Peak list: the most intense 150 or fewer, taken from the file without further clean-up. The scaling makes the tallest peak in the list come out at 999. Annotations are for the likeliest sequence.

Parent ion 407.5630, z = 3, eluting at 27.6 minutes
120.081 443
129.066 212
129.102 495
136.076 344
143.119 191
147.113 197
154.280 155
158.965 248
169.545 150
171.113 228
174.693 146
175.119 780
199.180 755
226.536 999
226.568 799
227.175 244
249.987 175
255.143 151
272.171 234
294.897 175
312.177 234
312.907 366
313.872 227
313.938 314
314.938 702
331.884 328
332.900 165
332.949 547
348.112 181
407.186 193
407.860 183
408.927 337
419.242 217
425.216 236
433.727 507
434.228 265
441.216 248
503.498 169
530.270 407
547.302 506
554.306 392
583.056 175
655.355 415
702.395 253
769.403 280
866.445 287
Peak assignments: 175.119: y(1), 312.177: y(2), 441.216: y(3), 554.306: y(4), 655.355: y(5), 769.403: y(6), 866.445: y(7), 433.727: y(7)++, 227.175: b(2), 425.216: y(7)-NH3++, 199.180: a(2), 434.228: y(7)++ iso1
Shortlist: {"LIGAPNTLEHR": "confident"}
Chemical formula: C53H89N17O16; Calculated mass: 1219.6673 Da; Explained intensity: 30%; Bond coverage: 8 of 10; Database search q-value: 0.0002; Observed mass: 1219.667 Da; Order taken from the database: G3-A4

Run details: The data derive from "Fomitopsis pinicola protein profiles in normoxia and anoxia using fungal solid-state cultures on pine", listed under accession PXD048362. The sample is from Fomitopsis pinicola. The digest was prepared with trypsin. Instrument | Orbitrap Exploris 480.